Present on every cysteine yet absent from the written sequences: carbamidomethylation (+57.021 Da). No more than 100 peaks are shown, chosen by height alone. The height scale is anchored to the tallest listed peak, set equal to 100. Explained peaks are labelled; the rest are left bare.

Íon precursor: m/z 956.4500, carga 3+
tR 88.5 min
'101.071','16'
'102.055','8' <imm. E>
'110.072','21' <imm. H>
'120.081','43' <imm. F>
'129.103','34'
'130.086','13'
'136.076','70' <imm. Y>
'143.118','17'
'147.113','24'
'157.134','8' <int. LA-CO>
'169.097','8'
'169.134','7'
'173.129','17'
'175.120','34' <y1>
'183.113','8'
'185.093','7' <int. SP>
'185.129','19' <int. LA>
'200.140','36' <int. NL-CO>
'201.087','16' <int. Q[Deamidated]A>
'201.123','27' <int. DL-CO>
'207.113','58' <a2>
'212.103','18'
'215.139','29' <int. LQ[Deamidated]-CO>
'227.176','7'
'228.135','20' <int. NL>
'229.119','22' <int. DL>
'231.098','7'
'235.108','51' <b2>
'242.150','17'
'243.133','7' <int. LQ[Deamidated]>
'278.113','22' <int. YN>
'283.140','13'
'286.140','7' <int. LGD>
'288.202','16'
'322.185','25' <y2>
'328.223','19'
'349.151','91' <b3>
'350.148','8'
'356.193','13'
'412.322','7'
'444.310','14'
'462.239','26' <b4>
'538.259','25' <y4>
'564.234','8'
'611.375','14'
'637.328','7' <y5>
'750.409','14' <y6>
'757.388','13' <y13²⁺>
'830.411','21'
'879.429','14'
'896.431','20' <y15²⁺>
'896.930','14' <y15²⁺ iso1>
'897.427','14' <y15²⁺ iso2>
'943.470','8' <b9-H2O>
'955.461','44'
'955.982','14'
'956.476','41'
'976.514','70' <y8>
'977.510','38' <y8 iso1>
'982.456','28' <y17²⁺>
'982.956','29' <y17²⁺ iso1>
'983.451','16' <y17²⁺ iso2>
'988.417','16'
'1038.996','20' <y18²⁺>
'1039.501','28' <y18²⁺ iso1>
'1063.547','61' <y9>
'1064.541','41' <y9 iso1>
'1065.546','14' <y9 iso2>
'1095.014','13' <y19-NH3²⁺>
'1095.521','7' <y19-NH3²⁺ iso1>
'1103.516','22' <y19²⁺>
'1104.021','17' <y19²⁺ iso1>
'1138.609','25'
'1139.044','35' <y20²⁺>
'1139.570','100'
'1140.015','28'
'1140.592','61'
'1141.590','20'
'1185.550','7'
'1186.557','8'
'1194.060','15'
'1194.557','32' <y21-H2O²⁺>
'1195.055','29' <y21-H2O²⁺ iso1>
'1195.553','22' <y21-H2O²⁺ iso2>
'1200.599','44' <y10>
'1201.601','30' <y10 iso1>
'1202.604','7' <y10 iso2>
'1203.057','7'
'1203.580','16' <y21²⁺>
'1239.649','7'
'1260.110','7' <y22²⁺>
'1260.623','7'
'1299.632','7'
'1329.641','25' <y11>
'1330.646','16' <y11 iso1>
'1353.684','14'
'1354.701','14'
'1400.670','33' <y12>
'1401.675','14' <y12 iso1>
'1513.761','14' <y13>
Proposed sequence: AYNLQ[Deamidated]AELGDYDLAEHSPELVSEFR, 75%; else AYNLQAELGDYDLAEHSPELVSEFR picked at isotope +1, 25%
Protein: Band 4.1-like protein 5 (EPB41L5, Q9HCM4)
Location: 164-188

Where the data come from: Sample organism: Homo sapiens. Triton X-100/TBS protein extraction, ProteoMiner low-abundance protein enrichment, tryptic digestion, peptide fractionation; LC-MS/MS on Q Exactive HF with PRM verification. Conditions of this sample: material: liver tissue; method: LC-MS/MS, Q Exactive HF. Spectra were acquired by HCD fragmentation.